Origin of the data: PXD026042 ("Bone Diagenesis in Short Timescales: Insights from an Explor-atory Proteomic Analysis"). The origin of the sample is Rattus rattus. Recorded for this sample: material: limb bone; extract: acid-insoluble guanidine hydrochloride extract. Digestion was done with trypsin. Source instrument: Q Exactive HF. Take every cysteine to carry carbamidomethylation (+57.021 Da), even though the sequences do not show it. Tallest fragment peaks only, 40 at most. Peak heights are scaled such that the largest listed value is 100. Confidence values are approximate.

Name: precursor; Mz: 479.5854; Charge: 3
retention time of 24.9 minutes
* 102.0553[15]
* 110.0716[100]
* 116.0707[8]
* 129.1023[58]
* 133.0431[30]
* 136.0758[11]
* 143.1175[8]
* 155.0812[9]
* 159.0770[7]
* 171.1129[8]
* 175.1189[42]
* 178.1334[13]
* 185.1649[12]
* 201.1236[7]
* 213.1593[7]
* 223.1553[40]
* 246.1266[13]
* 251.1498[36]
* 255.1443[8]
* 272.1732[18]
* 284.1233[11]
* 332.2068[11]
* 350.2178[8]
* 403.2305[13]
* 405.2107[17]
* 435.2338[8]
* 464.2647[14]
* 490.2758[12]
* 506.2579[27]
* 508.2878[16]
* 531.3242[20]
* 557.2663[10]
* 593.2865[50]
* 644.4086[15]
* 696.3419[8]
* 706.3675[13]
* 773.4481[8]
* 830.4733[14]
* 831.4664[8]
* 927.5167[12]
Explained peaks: 175.1189 (y1), 405.2107 (y3), 506.2579 (y4), 593.2865 (y5), 706.3675 (y6), 102.0553 (E immonium), 133.0431 (C(cam) immonium)
Call: IKETVCISTTER (0.90)
Modified residues: only the fixed ones | Mass error: +0.2 ppm | Matched intensity: 26% | Bonds covered: 5 of 11 | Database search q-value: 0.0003 | Observed mass: 1435.734 Da